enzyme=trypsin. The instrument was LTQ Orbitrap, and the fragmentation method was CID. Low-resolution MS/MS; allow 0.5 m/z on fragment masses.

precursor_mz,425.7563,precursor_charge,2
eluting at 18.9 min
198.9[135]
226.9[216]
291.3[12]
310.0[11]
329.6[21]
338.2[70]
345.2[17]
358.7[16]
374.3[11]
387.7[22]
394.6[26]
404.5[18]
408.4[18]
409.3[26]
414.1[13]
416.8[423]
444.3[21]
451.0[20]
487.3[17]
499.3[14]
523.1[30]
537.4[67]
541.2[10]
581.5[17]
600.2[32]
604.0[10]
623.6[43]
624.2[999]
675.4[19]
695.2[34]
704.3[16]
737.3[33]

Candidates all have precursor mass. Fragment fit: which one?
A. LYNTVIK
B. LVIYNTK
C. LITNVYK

C, peptide LITNVYK. b and y ions with a match: 2 for A, 2 for B and 8 for C.

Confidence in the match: high, 99%
Annotated peaks: 409.3 -> y3, 624.2 -> y5, 737.3 -> y6, 226.9 -> b2, 198.9 -> a2, 416.8 -> parent-H2O^2+